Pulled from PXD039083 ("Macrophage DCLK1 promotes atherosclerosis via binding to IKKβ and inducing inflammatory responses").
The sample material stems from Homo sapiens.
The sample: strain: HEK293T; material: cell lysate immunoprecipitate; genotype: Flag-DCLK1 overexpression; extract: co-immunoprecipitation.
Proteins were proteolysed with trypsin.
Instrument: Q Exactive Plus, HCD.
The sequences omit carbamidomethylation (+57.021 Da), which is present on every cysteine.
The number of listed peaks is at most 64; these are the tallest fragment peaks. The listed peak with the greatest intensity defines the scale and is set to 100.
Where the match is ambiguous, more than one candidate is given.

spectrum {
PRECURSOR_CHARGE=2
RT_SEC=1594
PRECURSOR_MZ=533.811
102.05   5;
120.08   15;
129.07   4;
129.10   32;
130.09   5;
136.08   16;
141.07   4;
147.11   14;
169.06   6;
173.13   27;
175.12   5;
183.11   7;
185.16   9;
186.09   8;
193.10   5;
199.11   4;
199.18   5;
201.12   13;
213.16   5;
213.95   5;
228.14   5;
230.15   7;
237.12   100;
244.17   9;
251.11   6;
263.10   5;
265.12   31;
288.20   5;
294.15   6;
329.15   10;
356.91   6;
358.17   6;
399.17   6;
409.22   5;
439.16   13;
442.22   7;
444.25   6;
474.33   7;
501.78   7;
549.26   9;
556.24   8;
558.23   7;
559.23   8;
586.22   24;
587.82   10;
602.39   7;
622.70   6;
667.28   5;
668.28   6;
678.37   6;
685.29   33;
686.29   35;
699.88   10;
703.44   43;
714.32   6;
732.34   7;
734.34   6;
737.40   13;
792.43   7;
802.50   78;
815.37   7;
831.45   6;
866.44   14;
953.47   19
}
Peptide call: TYVTQTLLK
Conf.: 0.99
Other possibilities: n/a
Formula: C49H83N11O15
Theoretical neutral mass: 1065.6070 Da
Share of listed intensity explained: 41%
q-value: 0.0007
Taxon: Homo sapiens
Ions assigned:
237.12 → a2
802.50 → y7
703.44 → y6
129.10 → y1-H2O
265.12 → b2
136.08 → Y immonium
147.11 → y1
602.39 → y5
474.33 → y4
444.25 → int. TQTL
130.09 → y1-NH3